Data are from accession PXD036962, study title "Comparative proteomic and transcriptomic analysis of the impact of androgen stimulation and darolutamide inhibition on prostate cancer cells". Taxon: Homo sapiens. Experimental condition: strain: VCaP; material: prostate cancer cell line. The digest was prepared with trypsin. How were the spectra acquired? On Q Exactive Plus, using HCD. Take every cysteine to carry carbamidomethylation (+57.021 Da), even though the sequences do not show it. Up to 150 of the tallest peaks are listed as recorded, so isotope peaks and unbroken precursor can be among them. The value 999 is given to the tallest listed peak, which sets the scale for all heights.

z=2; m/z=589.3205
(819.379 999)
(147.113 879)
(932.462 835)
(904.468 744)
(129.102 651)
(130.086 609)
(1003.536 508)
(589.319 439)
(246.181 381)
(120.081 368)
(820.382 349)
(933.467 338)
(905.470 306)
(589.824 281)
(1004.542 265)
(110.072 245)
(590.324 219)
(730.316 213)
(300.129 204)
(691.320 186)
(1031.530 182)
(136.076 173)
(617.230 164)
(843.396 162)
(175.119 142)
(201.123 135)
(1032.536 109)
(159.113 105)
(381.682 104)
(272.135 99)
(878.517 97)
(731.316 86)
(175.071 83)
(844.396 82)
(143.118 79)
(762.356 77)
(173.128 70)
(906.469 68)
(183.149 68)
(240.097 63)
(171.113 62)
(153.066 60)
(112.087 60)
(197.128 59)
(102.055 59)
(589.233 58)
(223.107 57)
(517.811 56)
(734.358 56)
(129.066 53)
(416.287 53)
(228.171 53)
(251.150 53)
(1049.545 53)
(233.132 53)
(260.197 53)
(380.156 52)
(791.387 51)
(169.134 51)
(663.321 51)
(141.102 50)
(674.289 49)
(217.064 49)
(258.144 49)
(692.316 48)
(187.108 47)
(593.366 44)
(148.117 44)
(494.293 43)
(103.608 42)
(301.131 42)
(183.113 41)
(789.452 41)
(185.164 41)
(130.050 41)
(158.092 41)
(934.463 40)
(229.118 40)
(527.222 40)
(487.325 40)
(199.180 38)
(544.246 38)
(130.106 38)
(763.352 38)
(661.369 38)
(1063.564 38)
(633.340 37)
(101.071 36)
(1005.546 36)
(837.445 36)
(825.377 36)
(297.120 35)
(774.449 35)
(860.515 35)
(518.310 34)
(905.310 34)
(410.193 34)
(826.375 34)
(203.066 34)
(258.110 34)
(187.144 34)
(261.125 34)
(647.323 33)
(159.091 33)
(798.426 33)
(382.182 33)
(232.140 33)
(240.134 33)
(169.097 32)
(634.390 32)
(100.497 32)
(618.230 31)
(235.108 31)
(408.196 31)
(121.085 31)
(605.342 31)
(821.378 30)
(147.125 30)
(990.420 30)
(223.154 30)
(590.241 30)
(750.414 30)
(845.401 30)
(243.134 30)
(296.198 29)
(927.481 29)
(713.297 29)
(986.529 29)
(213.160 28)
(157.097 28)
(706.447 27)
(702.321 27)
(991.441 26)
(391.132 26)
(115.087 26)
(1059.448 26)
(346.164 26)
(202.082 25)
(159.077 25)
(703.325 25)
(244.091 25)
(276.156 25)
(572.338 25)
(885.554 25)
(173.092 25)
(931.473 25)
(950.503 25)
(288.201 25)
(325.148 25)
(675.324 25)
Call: [Formyl]-DRPFFAGLVK (prob. 75%)
Observed mass: 1176.626 Da
Marked peaks:
* 819.379 = b7
* 147.113 = y1
* 932.462 = b8
* 904.468 = a8
* 129.102 = y1-18
* 130.086 = y1-17
* 1003.536 = a9
* 589.319 = precursor(2+)
* 246.181 = y2
* 120.081 = imm. F
* 820.382 = b7 iso1
* 933.467 = b8 iso1
* 905.470 = a8 iso1
* 589.824 = precursor(2+) iso1
* 1004.542 = a9 iso1
* 590.324 = precursor(2+) iso2
* 300.129 = b2
* 691.320 = b5
* 1031.530 = b9
* 1032.536 = b9 iso1
* 381.682 = b6(2+)
* 272.135 = a2
* 878.517 = y8
* 143.118 = GL-28 internal
* 762.356 = b6
* 906.469 = a8 iso2
* 171.113 = GL internal
* 112.087 = imm. R-17
* 517.811 = y9(2+)
* 734.358 = a6
* 129.066 = AG internal
* 416.287 = y4
* 228.171 = y2-18
* 380.156 = b3-17
* 791.387 = a7
* 663.321 = a5
* 674.289 = b5-17
* 148.117 = y1 iso1
* 301.131 = b2 iso1
* 185.164 = LV-28 internal
* 934.463 = b8 iso2
* 527.222 = b4-17
* 487.325 = y5
* 544.246 = b4
* 130.106 = y1-18 iso1
* 763.352 = b6 iso1
* 633.340 = PFFAGL internal
* 101.071 = AG-28 internal
* 1005.546 = a9 iso2
* 518.310 = y9(2+) iso1
* 410.193 = b7(2+)
* 382.182 = b6(2+) iso1
* 634.390 = y6
* 121.085 = imm. F iso1
* 821.378 = b7 iso2
* 213.160 = LV internal
* 346.164 = b5(2+)